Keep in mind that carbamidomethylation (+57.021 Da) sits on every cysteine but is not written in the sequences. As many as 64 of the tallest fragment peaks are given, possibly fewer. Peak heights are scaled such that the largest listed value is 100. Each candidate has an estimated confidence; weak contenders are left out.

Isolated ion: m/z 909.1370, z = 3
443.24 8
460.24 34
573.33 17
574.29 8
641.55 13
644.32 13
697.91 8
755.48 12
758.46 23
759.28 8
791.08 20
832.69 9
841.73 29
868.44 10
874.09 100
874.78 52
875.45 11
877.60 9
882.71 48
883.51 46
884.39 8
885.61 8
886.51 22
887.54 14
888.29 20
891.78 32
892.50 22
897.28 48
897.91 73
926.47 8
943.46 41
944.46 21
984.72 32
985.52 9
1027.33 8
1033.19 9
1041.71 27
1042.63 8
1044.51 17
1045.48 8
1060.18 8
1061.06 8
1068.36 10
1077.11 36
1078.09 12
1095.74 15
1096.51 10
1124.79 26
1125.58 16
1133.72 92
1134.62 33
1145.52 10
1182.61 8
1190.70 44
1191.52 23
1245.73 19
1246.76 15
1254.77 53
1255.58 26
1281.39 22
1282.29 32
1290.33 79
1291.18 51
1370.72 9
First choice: EGQGFSVHNLLVLDATTGQNALNQAK
Estimated confidence: very high, 99%
Modifications: none; Chemical formula: C117H189N35O40; Monoisotopic mass: 2724.3831 Da; Mass error: +2.2 ppm; Backbone bonds with an ion: 15 of 25; Source protein: Signal recognition particle receptor FtsY (ftsY, A0AAC9W3V3); Location: 214-239
Ion assignments:
443.24 8 y4-NH3
460.24 34 y4
573.33 17 y5
574.29 8 y5 13C
641.55 13 b12++
644.32 13 y6
697.91 8 b13++
755.48 12 b14++
758.46 23 y7
759.28 8 y7 13C
791.08 20 b15++
832.69 9 none
841.73 29 b16++
868.44 10 y8-H2O
874.09 100 none
874.78 52 none
875.45 11 none
877.60 9 none
882.71 48 none
883.51 46 none
884.39 8 none
885.61 8 none
886.51 22 y8
887.54 14 y8 13C
888.29 20 none
891.78 32 b17++
892.50 22 none
897.28 48 none
897.91 73 none
926.47 8 y9-NH3
943.46 41 y9
944.46 21 y9 13C
984.72 32 b19++
985.52 9 none
1027.33 8 none
1033.19 9 none
1041.71 27 b20++
1042.63 8 none
1044.51 17 y10
1045.48 8 y10 13C
1060.18 8 none
1061.06 8 none
1068.36 10 none
1077.11 36 b21++
1078.09 12 none
1095.74 15 none
1096.51 10 none
1124.79 26 b22-H2O++
1125.58 16 none
1133.72 92 b22++
1134.62 33 none
1145.52 10 y11
1182.61 8 b11
1190.70 44 b23++
1191.52 23 none
1245.73 19 b24-H2O++
1246.76 15 none
1254.77 53 b24++
1255.58 26 none
1281.39 22 none
1282.29 32 none
1290.33 79 b25++
1291.18 51 none
1370.72 9 none

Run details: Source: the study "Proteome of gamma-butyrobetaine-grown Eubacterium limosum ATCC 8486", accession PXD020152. Taxon: Eubacterium limosum. The sample: strain: ATCC 8486; genome: CP019962.1; material: cells; treatment: gamma-butyrobetaine as growth substrate; dose: 50 mM; medium: defined anaerobic low salt medium. Proteins were subjected to digestion with trypsin. Recorded on Orbitrap Fusion. Fragment m/z values are accurate only to about 0.5.